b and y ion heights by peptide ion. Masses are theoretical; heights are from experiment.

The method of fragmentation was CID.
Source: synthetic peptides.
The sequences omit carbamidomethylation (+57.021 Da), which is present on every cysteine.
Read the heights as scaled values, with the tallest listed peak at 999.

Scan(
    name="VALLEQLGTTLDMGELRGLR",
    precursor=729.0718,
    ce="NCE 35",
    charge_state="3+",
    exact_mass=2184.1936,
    mz=[251.1664,284.1969,288.2030,307.7085,345.2245,372.2298,397.2809,400.7405,466.2607,501.3256,523.7742,526.3235,580.3162,614.4097,630.8401,654.3821,681.3639,709.8746,743.4523,766.4167,767.4662,824.4876,830.4460,894.9673,920.9955,925.5353,931.5142,949.5062,951.5093,1006.0483,1008.0513,1026.5830,1043.5699,1046.5411,1139.6670,1159.6252,1254.6940,1260.6729,1361.7206,1385.7345,1442.7560],
    intensity=[3,104,1,4,3,3,52,8,41,4,26,42,44,6,71,62,74,843,6,283,265,28,429,999,5,14,28,4,638,5,397,4,62,1,2,2,6,1,2,1,1],
    ion=["y4²⁺","b3","y2","y5²⁺","y3","y6²⁺","b4","y7²⁺","y8²⁺","y4","y9²⁺","b5","y10²⁺","y5","y11²⁺","b6","y12²⁺","y13²⁺","y6","y14²⁺","b7","b8","y15²⁺","y16²⁺","b17²⁺","b9","y8","b18²⁺","y17²⁺","b19²⁺","y18²⁺","b10","y19²⁺","y9","b11","y10","b12","y11","y12","b13","b14"]
)

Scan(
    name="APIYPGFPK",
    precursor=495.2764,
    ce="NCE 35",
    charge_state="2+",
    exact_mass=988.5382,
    mz=[147.1128,169.0972,224.6314,244.1656,282.1812,354.6894,391.2340,445.2445,448.2554,542.2973,545.3082,599.3188,708.3715,746.3872,821.4556,843.4399,918.5084],
    intensity=[4,121,1,103,143,7,16,276,37,12,999,14,888,132,702,12,36],
    ion=["y1","b2","y4²⁺","y2","b3","y6²⁺","y3","b4","y4","b5","y5","b6","y6","b7","y7","b8","y8"]
)

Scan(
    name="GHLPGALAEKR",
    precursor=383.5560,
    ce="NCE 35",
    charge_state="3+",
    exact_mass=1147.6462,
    mz=[152.1106,175.1190,195.0876,216.6319,252.1505,267.1452,303.2139,308.1717,323.6872,344.2110,359.2057,405.2245,421.2481,423.7271,432.2565,462.2459,477.7902,503.2936,533.2831,546.3196,616.3777,646.3671,687.4148,717.4042,744.4363,846.4468],
    intensity=[32,62,587,10,112,22,181,605,60,26,53,4,999,18,195,19,993,326,260,3,52,93,10,10,29,27],
    ion=["y2²⁺","y1","b2","y3²⁺","y4²⁺","b6²⁺","y2","b3","b7²⁺","y6²⁺","b8²⁺","b4","y8²⁺","b9²⁺","y3","b5","y9²⁺","y4","b6","y10²⁺","y5","b7","y6","b8","y7","b9"]
)

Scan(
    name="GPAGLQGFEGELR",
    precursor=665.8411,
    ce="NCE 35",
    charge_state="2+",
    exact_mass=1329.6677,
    mz=[226.1186,283.1401,288.2030,396.2242,404.2034,417.2456,468.2327,474.2671,524.2827,553.2855,581.3042,588.8040,603.3097,728.3726,750.3781,807.3995,857.4152,914.4366,935.4581,1043.4792,1048.5422,1105.5636,1156.5634,1176.6007],
    intensity=[40,40,132,168,8,34,15,181,138,22,38,28,188,36,153,999,144,13,587,91,95,267,38,73],
    ion=["b3","b4","y2","b5","y7²⁺","y3","y8²⁺","y4","b6","y10²⁺","b7","y11²⁺","y5","b8","y6","y7","b9","b10","y8","b11","y9","y10","b12","y11"]
)

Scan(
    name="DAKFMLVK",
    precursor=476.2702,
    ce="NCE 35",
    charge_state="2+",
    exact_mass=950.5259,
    mz=[147.1128,187.0713,246.1812,297.1412,315.1663,319.1907,353.6833,359.2653,383.2382,403.2175,418.7568,462.2347,490.3058,593.2752,637.3742,706.3593,765.4691,805.4277,836.5063],
    intensity=[46,15,37,25,20,5,12,31,319,17,999,95,84,28,448,98,107,146,7],
    ion=["y1","b2","y2","b5²⁺","b3","y5²⁺","b6²⁺","y3","y6²⁺","b7²⁺","y7²⁺","b4","y4","b5","y5","b6","y6","b7","y7"]
)

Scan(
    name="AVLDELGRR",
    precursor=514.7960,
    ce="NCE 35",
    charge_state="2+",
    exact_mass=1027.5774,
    mz=[171.1128,175.1190,251.1664,284.1969,315.6877,331.2201,373.2012,388.2415,399.2238,427.7402,429.7432,479.2774,501.3256,528.2664,630.3682,641.3505,698.3719,745.3951,854.4730,858.4792],
    intensity=[97,253,139,26,999,11,83,65,50,5,225,73,137,25,80,20,5,45,236,28],
    ion=["b2","y1","y4²⁺","b3","y5²⁺","y2","y6²⁺","y3","b4","b8²⁺","y7²⁺","y8²⁺","y4","b5","y5","b6","b7","y6","b8","y7"]
)

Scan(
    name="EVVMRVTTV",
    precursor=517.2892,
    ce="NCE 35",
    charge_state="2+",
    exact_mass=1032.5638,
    mz=[219.1339,229.1183,288.1792,320.1816,328.1867,353.6995,403.2336,408.2258,419.2500,458.7497,459.2272,575.3511,615.3283,706.3916,714.3967,805.4600,815.4444,916.4921],
    intensity=[999,252,3,297,116,27,471,55,178,541,541,717,80,655,183,816,602,115],
    ion=["y2","b2","y5²⁺","y3","b3","y6²⁺","y7²⁺","b7²⁺","y4","b8²⁺","b4","y5","b5","y6","b6","y7","b7","b8"]
)

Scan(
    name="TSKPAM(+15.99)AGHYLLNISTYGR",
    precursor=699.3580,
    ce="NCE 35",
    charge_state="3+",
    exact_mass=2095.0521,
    mz=[198.1055,232.1404,243.1396,292.1454,317.1819,352.1758,380.6866,395.2037,414.2347,449.2160,462.2509,485.2718,496.2514,530.7477,583.2834,587.2897,600.3246,632.3073,643.8317,668.8541,696.3675,757.3952,760.3658,800.9113,806.4011,810.4105,841.9196,851.4351,890.4460,897.4247,923.4945,932.9667,961.4775,998.0095,1036.5786,1060.4880,1173.5721,1199.6418,1286.6561,1336.7008,1393.7223,1513.7832],
    intensity=[1,6,14,2,25,4,10,17,9,69,7,14,61,131,274,172,34,25,131,84,3,214,22,41,8,257,15,26,999,30,190,16,15,7,112,7,7,53,5,4,1,1],
    ion=["y3²⁺","y2","b5²⁺","y5²⁺","b3","b7²⁺","b8²⁺","y3","b4","b9²⁺","y8²⁺","b5","y4","b10²⁺","y5","b11²⁺","y10²⁺","b6","b12²⁺","y11²⁺","y6","b14²⁺","b8","b15²⁺","y14²⁺","y7","y15²⁺","b16²⁺","y16²⁺","b9","y8","b17²⁺","b18²⁺","y18²⁺","y9","b10","b11","y10","b12","y11","y12","b14"]
)

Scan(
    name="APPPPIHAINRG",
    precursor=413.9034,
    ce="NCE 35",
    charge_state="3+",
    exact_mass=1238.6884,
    mz=[169.0972,230.1373,232.1404,265.6559,266.1499,334.1854,346.1833,355.7029,390.7274,439.2538,447.7634,459.2674,460.2554,487.7802,504.7849,530.3045,536.3065,573.3395,582.8354,584.8329,667.3634,710.3984,877.5002,974.5530],
    intensity=[64,1,1,1,7,8,3,4,128,8,1,3,1,34,1,4,999,2,5,7,1,1,1,1],
    ion=["b2","y4²⁺","y2","y5²⁺","b3","y6²⁺","y3","b7²⁺","y7²⁺","y8²⁺","b9²⁺","y4","b5","y9²⁺","b10²⁺","y5","y10²⁺","b6","b11²⁺","y11²⁺","y6","b7","y8","y9"]
)

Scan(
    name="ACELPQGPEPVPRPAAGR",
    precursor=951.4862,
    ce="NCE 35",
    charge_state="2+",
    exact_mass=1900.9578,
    mz=[303.1775,361.1176,374.2146,460.7749,471.2674,474.2017,525.2961,571.2545,573.8226,602.3333,627.3685,666.3625,699.3130,714.8890,716.3561,724.4213,756.3345,771.4310,823.4897,835.9196,835.9523,853.3873,864.4303,915.9676,920.5425,982.4299,1049.5851,1079.4827,1146.6378,1178.5510,1203.6593,1275.6038,1331.7179,1428.7706,1431.7050,1528.7577,1541.8547,1599.7948,1670.8319,1670.8973,1727.8534],
    intensity=[8,60,6,59,158,54,5,8,44,125,3,53,36,213,4,88,47,999,23,141,141,17,18,42,578,74,9,6,40,59,45,5,4,30,115,3,1,13,4,4,26],
    ion=["y3","b3","y4","y9²⁺","y5","b4","y10²⁺","b5","y11²⁺","y12²⁺","y6","y13²⁺","b6","y14²⁺","b13²⁺","y7","b7","y15²⁺","y8","b16²⁺","y16²⁺","b8","b17²⁺","y17²⁺","y9","b9","y10","b10","y11","b11","y12","b12","y13","y14","b13","b14","y15","b15","b16","y16","b17"]
)

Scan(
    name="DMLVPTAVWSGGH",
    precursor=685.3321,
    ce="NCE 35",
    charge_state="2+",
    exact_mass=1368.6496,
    mz=[213.0982,247.0747,270.1197,357.1517,357.1719,360.1588,456.2221,459.2272,505.7563,543.2310,556.2800,562.2984,627.8186,642.2994,657.3276,713.3365,728.3647,814.3842,827.4332,911.4370,1010.5054,1013.5125,1100.5444,1123.5895,1157.5659,1214.5874,1254.6300],
    intensity=[4,80,7,10,10,284,29,324,28,48,11,20,20,42,37,10,20,12,29,999,71,12,13,19,2,9,1],
    ion=["y2","b2","y3","y4","y7²⁺","b3","y9²⁺","b4","y10²⁺","y5","b5","y11²⁺","y12²⁺","y6","b6","y7","b7","y8","b8","y9","y10","b9","b10","y11","b11","b12","y12"]
)

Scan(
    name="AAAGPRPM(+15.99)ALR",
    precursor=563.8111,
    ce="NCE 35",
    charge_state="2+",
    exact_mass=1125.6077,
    mz=[175.1190,214.1186,271.1401,288.2030,302.1678,311.1770,359.2401,368.1928,380.2184,384.6947,420.2133,457.2555,506.2755,524.2939,528.2925,603.3283,759.4294,768.3821,839.4193,856.4822,913.5037,952.5033,984.5408],
    intensity=[416,77,158,65,38,101,161,41,25,145,553,558,490,750,276,478,18,253,511,24,28,999,28],
    ion=["y1","b3","b4","y2","y5²⁺","b7²⁺","y3","b5","y6²⁺","b8²⁺","b9²⁺","y8²⁺","y4","b6","y10²⁺","y5","y6","b8","b9","y7","y8","b10","y9"]
)